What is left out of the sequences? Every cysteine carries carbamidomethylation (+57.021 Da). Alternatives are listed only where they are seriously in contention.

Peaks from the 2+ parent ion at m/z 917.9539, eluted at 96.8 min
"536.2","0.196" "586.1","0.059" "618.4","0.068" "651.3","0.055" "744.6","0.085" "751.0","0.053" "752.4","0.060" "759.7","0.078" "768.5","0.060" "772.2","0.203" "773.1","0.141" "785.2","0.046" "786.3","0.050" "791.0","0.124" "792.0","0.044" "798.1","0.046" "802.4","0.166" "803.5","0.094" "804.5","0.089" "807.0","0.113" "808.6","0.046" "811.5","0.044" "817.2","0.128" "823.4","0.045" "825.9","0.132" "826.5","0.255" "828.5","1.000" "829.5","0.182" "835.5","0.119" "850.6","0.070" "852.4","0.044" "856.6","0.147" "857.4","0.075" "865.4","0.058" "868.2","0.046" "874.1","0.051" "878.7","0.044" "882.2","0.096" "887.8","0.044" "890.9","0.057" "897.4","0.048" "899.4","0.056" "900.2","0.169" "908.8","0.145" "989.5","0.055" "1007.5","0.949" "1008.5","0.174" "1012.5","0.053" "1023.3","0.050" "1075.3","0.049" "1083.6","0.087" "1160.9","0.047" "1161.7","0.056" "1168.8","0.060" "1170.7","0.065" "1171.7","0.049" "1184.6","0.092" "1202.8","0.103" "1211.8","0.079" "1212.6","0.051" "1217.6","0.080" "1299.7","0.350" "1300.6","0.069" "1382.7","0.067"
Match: INSRFPIPSATDPDTGF
Probability correct: 99%
Alternative assignments: none in contention
Mods: none; Chemical formula: C82H123N21O27; Theoretical neutral mass: 1833.8897 Da; Error: +1.9 ppm; Backbone bonds with an ion: 8 of 16
Marked peaks:
- 536.2: y5
- 618.4: b5
- 651.3: y6
- 752.4: y7
- 807.0: b15(2+)
- 811.5: b7-NH3
- 823.4: y8
- 828.5: b7
- 829.5: b7+i
- 835.5: b16(2+)
- 908.8: precursor-H2O(2+)
- 989.5: y10-H2O
- 1007.5: y10
- 1008.5: y10+i
- 1012.5: b9
- 1083.6: b10
- 1184.6: b11
- 1217.6: y12
- 1299.7: b12
- 1300.6: b12+i

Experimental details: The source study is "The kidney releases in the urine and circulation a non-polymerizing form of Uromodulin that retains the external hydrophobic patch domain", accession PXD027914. The sample is from Homo sapiens. Sample conditions: method: Orbitrap Fusion Lumos, chymotrypsin digest, CID. Digested with chymotrypsin. Fragmentation type: CID. Fragment masses are of low resolution, good to about 0.5 m/z.